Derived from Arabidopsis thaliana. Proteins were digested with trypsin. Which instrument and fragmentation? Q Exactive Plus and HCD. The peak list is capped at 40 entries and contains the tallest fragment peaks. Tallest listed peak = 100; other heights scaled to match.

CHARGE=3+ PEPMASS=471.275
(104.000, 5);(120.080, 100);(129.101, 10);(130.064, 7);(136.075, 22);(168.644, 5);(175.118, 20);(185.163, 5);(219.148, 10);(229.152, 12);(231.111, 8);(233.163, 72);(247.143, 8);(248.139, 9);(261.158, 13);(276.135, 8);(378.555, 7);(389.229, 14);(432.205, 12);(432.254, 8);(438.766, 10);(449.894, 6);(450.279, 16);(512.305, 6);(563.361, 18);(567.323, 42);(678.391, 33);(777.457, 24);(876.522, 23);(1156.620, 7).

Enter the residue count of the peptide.
Number of residues: 11.

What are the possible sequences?
FIQFVVDIFKR 0.99

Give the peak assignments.
120.080  imm F
175.118  y1
219.148  internal-FV-28
233.163  a2
247.143  internal-FV
248.139  internal-QF-28
261.158  b2
276.135  internal-QF
389.229  y6^2+
438.766  y7^2+
450.279  y3
512.305  y8^2+
563.361  y4
567.323  y9-18^2+
678.391  y5
777.457  y6
876.522  y7